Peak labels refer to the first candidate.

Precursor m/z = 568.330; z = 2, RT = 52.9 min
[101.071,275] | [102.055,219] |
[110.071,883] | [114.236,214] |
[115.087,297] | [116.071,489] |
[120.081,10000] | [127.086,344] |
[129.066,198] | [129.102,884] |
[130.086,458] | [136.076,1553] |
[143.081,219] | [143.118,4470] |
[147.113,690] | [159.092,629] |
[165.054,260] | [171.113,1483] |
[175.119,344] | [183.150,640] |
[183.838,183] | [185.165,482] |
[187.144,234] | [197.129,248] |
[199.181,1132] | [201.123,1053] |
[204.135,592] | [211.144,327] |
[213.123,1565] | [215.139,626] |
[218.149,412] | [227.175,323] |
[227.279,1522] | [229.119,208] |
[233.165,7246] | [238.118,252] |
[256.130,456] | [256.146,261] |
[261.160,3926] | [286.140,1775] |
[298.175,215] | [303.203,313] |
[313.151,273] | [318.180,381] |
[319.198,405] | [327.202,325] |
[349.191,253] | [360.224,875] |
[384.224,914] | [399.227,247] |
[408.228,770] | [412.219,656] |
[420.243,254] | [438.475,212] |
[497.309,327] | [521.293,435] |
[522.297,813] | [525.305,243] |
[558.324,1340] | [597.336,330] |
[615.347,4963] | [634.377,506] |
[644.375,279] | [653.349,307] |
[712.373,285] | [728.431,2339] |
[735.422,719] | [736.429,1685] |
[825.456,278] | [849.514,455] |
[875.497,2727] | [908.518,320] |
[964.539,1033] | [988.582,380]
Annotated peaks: 120.081: immonium F, 129.102: y1-H2O, 130.086: y1-NH3, 143.118: LG-CO internal, 147.113: y1, 171.113: LG internal, 204.135: y2, 233.165: a2, 238.118: GPT-H2O internal, 256.130: GPT internal, 261.160: b2, 303.203: y3, 313.151: GPTG internal, 318.180: FLG internal, 360.224: y4, 408.228: b3, 412.219: PTGVG internal, 558.324: y6, 597.336: y7-H2O, 615.347: y7, 728.431: y8, 875.497: y9, 988.582: y10
Proposed peptides: {"FLFLGPTGVGK": "99%"}
Molecular formula: C56H86N12O13
Theoretical neutral mass: 1134.6437 Da
Intensity explained: 63%
Bonds covered: 9 of 10
Observed mass: 1134.645 Da
Peptide ends: one end was not made by the enzyme

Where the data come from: The peptides come from proteins digested with trypsin. Peptides were fragmented with HCD.